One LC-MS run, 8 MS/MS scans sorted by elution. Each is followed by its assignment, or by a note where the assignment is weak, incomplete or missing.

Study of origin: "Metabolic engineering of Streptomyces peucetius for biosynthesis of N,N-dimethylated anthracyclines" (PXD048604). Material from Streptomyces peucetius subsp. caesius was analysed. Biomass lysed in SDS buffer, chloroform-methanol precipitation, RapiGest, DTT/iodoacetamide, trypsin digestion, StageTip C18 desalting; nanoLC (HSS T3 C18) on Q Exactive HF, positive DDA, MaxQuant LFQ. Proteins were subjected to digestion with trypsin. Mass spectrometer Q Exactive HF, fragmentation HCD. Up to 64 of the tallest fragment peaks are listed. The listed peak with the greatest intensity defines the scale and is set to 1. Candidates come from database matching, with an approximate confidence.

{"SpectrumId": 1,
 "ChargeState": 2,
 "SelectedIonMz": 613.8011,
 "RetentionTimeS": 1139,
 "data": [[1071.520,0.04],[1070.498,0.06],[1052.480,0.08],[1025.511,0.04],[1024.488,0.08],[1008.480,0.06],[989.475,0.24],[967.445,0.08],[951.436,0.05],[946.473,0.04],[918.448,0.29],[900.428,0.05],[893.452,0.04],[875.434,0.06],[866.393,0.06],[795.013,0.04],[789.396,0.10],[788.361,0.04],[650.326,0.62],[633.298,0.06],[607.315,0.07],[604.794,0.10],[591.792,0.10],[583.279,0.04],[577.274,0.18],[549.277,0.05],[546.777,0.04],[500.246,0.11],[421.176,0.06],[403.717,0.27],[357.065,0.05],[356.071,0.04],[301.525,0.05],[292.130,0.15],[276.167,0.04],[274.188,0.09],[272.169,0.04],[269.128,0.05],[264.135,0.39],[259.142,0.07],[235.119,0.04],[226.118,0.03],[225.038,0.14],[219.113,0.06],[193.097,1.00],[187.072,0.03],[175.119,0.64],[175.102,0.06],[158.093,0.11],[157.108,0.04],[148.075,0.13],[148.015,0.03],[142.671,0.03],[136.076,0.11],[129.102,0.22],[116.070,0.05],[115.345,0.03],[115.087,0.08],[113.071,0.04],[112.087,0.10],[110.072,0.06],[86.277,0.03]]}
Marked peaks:
- y1 +R, 175.12
- y2 +T, 276.17
- y6, 650.33
- y7^2 +R, 403.72
- b2 +(cam)-YA, 292.13
- b3 +E, 421.18
- b4 +R, 577.27
- b7 +PGG, 788.36
- b8 +Y, 951.44
- b9 +T, 1052.48
- y1-18, 157.11
- y1-17, 158.09
- y2-17, 259.14
- y6-17, 633.30
- y7-17, 789.40
- y8-17, 918.45
- y9-17, 989.48
- a1, 193.10
- a2, 264.14
- a4, 549.28
- a9, 1024.49
- prec-18^2, 604.79
- Imm-R-17, 112.09
- Imm-Y, 136.08
Best hit: (cam)-YAERPGGYTR
Match confidence: 70%
Other candidates: another sequence or form (30%)

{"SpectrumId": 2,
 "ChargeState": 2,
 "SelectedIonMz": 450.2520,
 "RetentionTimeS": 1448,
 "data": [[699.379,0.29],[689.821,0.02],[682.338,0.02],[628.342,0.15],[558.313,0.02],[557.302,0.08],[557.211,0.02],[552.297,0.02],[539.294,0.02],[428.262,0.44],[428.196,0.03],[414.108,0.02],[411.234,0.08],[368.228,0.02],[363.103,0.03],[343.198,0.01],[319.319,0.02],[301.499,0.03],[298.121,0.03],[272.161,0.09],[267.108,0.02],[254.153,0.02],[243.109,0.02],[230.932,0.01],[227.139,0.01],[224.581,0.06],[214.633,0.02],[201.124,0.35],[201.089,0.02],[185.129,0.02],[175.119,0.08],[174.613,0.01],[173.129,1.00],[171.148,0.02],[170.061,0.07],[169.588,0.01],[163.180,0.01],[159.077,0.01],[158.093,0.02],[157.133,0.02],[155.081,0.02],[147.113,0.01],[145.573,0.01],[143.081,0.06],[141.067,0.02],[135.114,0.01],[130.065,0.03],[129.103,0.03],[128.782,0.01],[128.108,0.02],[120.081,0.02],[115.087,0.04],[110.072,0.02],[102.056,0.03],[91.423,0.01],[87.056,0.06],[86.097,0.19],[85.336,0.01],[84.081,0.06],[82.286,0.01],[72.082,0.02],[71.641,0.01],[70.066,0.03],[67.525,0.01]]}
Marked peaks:
- y1 +R, 175.12
- y5, 557.30
- y6 +A, 628.34
- b1 +(cam)-T, 159.08
- b2 +I, 272.16
- b3 +A, 343.20
- y1-17, 158.09
- y5-18, 539.29
- b2-18, 254.15
- Imm-P, 70.07
- Imm-L/I, 86.10
Best hit: (cam)-TIAGIPDR
Match confidence: 55%
Other candidates: SIAGIEPGR (35%)

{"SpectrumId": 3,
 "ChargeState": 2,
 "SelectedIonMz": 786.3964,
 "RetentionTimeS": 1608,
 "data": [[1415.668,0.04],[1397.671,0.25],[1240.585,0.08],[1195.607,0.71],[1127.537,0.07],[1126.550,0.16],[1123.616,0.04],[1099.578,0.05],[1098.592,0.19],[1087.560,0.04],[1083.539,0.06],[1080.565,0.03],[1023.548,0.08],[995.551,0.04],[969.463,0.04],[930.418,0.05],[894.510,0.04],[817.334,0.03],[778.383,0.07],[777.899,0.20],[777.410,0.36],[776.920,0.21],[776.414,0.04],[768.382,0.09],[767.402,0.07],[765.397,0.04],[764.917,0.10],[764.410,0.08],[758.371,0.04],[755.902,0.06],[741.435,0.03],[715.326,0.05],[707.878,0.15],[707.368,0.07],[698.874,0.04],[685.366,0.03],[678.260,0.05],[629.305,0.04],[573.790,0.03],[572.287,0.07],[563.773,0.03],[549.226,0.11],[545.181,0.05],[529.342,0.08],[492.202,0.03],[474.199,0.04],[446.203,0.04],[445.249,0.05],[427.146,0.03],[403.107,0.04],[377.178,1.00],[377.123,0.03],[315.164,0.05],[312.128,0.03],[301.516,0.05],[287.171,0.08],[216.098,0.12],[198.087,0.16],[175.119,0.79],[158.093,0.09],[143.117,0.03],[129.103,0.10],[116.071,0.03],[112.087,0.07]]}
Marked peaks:
- y1 +R, 175.12
- y3 +SD, 377.18
- y4 +N(deam), 492.20
- y5 +G, 549.23
- y6 +E, 678.26
- y10^2, 572.29
- y11^2 +N, 629.31
- b3 +GSA, 216.10
- b4 +V, 315.16
- b9, 894.51
- b10 +E, 1023.55
- b11 +G, 1080.57
- b12 +N(deam), 1195.61
- b14 +SD, 1397.67
- y1-17, 158.09
- y4-18, 474.20
- y7-17, 817.33
- y8-17, 930.42
- y10-17, 1126.55
- y10-17^2, 563.77
- y11-17, 1240.59
- b3-18, 198.09
- a4, 287.17
- a10, 995.55
- Imm-R-17, 112.09
Best hit: GSAVNPVLREGN(deam)SDR
Match confidence: 99%
Monoisotopic mass: 1570.7699 Da; Precursor mass error: +5.3 ppm

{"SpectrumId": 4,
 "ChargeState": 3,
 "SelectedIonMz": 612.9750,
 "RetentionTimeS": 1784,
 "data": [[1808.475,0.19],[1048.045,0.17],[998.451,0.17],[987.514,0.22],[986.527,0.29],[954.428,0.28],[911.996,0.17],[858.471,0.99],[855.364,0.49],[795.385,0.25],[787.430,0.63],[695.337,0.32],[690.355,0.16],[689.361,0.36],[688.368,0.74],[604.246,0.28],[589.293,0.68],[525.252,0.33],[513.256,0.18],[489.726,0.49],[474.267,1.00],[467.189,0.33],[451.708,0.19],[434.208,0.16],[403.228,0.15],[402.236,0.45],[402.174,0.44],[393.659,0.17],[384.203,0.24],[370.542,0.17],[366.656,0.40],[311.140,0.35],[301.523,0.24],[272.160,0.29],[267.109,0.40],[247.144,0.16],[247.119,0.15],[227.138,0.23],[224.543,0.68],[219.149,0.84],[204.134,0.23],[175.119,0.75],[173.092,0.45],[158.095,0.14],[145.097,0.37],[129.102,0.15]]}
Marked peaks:
- y1 +R, 175.12
- y3 +VE, 403.23
- y4 +A, 474.27
- y5 +D, 589.29
- y6 +V, 688.37
- y7 +V, 787.43
- y8 +A, 858.47
- y9 +Q, 986.53
- y14^2, 795.39
- b2 +FV, 247.14
- b3 +H, 384.20
- b8^2, 489.73
- y1-17, 158.10
- a2, 219.15
- internal HE, 267.11
- internal HEAE, 467.19
Best hit: FVHEAEHQAVVDAVER isolated at M+1
Match confidence: 99%
Monoisotopic mass: 1834.8962 Da

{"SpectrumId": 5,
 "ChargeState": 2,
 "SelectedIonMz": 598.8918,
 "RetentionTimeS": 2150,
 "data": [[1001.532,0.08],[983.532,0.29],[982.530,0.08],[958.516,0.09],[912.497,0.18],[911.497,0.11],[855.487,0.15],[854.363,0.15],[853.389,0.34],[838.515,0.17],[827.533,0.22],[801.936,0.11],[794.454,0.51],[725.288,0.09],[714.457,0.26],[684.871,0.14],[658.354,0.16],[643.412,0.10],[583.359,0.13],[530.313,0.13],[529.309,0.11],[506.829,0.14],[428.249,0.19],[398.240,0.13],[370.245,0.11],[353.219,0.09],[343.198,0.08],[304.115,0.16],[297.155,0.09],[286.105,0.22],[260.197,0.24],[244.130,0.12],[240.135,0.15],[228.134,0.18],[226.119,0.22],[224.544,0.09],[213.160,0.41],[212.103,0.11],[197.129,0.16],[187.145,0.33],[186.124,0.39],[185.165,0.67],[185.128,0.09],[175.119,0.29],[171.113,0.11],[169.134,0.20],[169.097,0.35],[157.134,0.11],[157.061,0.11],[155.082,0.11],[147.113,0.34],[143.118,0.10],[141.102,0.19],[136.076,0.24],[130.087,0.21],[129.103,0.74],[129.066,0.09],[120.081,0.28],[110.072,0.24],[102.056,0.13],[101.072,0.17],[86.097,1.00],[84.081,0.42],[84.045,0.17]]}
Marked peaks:
- y1 +K, 147.11
- y2 +I, 260.20
- y7, 643.41
- y8 +A, 714.46
- y9 +L, 827.53
- y10^2 +K(cam), 506.83
- b2 +LA, 185.13
- b3 +K(cam), 370.25
- b9, 838.52
- y1-18, 129.10
- y1-17, 130.09
- b3-17, 353.22
- a2, 157.13
- internal GVA, 228.13
- Imm-K-17, 84.08
- Imm-L/I, 86.10
Best hit: LAK(cam)LAGGVAVIK
Match confidence: 75%
Other candidates: another sequence or form (25%)

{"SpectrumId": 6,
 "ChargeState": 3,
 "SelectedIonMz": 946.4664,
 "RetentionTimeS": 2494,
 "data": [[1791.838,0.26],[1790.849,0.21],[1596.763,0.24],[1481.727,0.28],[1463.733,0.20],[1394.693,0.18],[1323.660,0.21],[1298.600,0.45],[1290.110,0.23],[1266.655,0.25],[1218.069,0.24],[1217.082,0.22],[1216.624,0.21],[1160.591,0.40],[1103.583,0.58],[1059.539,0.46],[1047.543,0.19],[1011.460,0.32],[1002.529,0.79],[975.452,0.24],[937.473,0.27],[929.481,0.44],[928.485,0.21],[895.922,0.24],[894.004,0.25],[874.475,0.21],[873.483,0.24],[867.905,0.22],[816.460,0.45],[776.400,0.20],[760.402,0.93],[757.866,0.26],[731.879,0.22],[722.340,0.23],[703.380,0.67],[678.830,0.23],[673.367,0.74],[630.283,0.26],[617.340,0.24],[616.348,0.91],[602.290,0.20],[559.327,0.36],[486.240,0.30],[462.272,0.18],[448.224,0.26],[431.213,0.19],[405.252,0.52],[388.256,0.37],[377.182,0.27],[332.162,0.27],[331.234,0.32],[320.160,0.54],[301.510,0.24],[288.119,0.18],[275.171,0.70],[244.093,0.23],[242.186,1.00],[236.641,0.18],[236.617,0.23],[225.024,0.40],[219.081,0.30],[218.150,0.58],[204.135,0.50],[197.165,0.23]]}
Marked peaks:
- y2 +AK, 218.15
- y3 +L, 331.23
- y5 +PM, 559.33
- y6 +G, 616.35
- y7 +S, 703.38
- y8 +I, 816.46
- y10 +GE, 1002.53
- y11 +T, 1103.58
- y12 +Y, 1266.66
- y14 +GA, 1394.69
- y15 +S, 1481.73
- y16 +D, 1596.76
- y17 +H(cam), 1790.85
- y17^2, 895.92
- y24^2, 1217.08
- y25^2 +Y, 1298.60
- b2 +IK, 242.19
- b3 +Y, 405.25
- b4 +G, 462.27
- b7 +AQD, 776.40
- b10 +ISA, 1047.54
- b12^2 +H(cam)D, 678.83
- b13^2 +S, 722.34
- b16^2 +GAY, 867.91
- b19^2 +TGE, 1011.46
- y9-17, 928.49
- y15-18, 1463.73
- y25-17^2, 1290.11
- internal QD, 244.09
- internal TGE, 288.12
- y17 13C, 1791.84
Best hit: IKYGAQDISAH(cam)DSGAYTGEISGPMLAK
Match confidence: 85%
Other candidates: another sequence or form (15%)
Monoisotopic mass: 2836.3702 Da; Precursor mass error: +2.5 ppm

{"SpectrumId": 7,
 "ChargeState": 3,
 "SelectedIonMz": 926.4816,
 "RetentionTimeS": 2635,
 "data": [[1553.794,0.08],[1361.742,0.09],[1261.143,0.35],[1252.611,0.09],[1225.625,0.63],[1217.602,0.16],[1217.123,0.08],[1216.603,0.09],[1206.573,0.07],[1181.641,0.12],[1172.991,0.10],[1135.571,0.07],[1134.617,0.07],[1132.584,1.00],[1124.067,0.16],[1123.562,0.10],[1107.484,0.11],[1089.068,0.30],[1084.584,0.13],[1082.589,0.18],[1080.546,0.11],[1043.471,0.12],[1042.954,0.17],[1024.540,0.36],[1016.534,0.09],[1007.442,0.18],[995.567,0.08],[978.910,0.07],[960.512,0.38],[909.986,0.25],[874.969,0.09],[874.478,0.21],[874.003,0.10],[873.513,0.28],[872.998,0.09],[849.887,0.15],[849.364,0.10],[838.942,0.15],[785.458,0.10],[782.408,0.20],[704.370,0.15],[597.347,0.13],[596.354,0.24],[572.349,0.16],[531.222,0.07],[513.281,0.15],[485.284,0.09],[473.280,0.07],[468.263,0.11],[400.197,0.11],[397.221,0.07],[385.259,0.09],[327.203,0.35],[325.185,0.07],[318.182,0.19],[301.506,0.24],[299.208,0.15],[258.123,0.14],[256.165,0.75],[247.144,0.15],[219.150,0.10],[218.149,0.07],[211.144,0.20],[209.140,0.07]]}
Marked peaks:
- y5, 473.28
- y6 +V, 572.35
- y8 +NV, 785.46
- y11 +NNA, 1084.58
- y15^2, 782.41
- y16^2 +L, 838.94
- y17^2 +A, 874.48
- y18^2 +A, 909.99
- y19^2 +T, 960.51
- y20^2 +Q, 1024.54
- y21^2 +E, 1089.07
- y22^2 +S, 1132.58
- y23^2 +W, 1225.63
- y24^2 +A, 1261.14
- b3 +AAL, 256.17
- b4 +A, 327.20
- b5 +W, 513.28
- y21-17^2, 1080.55
- y22-18^2, 1123.56
- y22-17^2, 1124.07
- y23-18^2, 1216.60
- y23-17^2, 1217.12
- b13-18, 1252.61
- a4, 299.21
- a5, 485.28
- internal AW, 258.12
- internal WSEQ, 531.22
Best hit: AALAWSEQTAALGREHNNANVVAIGGR isolated at M+1
Match confidence: 99%
Monoisotopic mass: 2775.4165 Da

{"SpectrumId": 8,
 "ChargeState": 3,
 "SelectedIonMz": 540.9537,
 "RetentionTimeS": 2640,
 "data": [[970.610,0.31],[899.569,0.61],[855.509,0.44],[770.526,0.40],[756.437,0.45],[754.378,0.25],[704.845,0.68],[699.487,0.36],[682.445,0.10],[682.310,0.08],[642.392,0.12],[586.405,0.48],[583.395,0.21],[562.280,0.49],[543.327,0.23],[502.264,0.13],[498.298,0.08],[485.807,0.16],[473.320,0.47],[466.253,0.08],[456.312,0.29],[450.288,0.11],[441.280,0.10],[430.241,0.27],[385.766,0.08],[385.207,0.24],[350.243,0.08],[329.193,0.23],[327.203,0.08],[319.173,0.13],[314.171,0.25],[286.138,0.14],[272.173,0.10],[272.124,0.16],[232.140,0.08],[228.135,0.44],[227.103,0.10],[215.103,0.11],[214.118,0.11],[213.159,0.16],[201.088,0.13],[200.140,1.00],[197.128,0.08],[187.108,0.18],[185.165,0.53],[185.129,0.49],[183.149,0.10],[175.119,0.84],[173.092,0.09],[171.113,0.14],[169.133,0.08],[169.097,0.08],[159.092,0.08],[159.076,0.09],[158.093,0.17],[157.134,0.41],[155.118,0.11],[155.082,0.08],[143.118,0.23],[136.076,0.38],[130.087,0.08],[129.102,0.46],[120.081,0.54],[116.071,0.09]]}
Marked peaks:
- y1 +R, 175.12
- y2 +G, 232.14
- y3 +S, 319.17
- y6 +AYE, 682.31
- y10^2, 562.28
- y13^2 +GLN(deam), 704.85
- y14^2 +V, 754.38
- b2 +IV, 213.16
- b5 +GLN(deam), 498.30
- y1-17, 158.09
- a2, 185.17
- internal GLN(deam), 286.14
- internal VGLN(deam), 385.21
- Imm-Y, 136.08
Best hit: IVGLN(deam)GIRDAYESGR
Match confidence: 95%
Monoisotopic mass: 1619.8267 Da; Precursor mass error: +7.7 ppm